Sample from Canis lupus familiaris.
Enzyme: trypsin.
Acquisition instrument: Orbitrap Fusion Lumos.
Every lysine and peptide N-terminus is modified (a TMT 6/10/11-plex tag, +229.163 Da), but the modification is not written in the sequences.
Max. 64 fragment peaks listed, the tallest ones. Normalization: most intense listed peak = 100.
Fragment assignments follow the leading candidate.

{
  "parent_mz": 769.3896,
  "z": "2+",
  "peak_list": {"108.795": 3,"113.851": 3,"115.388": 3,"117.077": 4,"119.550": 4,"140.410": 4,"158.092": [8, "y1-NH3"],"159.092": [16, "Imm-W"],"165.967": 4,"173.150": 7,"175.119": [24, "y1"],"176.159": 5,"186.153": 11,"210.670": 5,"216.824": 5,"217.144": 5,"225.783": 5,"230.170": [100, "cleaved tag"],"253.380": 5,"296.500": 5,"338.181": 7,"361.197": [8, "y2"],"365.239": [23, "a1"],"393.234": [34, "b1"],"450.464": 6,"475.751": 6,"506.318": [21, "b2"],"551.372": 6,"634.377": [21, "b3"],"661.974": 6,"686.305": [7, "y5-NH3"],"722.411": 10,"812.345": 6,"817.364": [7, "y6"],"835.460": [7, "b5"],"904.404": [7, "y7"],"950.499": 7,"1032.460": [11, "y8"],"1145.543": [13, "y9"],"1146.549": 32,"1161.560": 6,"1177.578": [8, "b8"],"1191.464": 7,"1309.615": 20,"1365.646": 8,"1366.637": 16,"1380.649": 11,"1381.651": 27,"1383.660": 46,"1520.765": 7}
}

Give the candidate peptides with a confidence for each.
YLQSNNNNWR 99%

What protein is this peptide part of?
E3 ubiquitin-protein ligase HUWE1 (HUWE1, A0A8C0MQP2), residues 1692 to 1701.